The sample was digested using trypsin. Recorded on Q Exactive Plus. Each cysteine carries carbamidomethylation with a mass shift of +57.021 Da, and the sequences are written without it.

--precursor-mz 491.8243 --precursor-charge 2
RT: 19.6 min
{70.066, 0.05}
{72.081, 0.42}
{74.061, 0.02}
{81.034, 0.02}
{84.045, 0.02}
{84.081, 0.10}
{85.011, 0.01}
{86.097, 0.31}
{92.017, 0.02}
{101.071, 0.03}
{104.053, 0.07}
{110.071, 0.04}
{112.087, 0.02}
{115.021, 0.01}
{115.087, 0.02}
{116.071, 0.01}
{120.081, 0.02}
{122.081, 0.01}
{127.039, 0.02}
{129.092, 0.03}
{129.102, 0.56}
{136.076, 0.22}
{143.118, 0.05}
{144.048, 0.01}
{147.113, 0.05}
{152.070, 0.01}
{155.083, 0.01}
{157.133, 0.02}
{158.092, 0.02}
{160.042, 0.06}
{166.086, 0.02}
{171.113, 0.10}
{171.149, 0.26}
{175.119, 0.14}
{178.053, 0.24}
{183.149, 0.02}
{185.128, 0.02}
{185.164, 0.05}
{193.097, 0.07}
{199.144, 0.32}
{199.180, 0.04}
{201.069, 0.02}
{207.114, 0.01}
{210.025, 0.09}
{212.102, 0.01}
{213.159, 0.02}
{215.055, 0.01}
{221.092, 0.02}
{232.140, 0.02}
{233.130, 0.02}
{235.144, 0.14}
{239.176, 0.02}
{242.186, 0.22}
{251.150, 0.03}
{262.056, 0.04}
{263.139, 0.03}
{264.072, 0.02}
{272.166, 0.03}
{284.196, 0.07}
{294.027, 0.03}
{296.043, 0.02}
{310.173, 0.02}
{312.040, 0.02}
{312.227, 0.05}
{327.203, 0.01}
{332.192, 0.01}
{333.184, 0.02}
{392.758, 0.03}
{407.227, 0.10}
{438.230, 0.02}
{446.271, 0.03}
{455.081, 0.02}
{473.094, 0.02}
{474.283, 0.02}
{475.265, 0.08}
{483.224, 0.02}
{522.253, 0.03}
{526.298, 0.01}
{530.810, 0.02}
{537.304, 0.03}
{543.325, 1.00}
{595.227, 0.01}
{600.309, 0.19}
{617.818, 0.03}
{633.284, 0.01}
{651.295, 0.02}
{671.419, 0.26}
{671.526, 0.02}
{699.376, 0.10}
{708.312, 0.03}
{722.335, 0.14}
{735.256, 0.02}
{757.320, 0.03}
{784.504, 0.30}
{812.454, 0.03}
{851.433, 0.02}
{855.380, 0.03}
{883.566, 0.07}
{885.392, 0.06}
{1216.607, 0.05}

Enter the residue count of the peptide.
Its length is 9 residues.

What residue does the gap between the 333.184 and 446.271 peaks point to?
The residue mass of leucine or isoleucine (L/I) is 113.084, which matches the gap of 113.087.

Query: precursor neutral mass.
It is 981.634 Da, since (m/z − 1.00728) × 2 gives that value.

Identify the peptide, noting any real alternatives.
VVLKPITGR
Assignment confidence: 99%

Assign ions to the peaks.
y5 543.325
V immonium 72.081
b2 199.144
L/I immonium 86.097
y7 784.504
y6 671.419
a2 171.149
internal LK 242.186
y1 175.119
K-17 immonium 84.081
y8 883.566
internal VL-28 185.164
b3 312.227
P immonium 70.066
y5^2 272.166
y7^2 392.758
y4 446.271
R-17 immonium 112.087
internal VL 213.159
y3 333.184
y2 232.140
y1-17 158.092
T immonium 74.061
y5-17 526.298

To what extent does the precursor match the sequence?
Against the calculated m/z of 491.8240, the error is +0.6 ppm.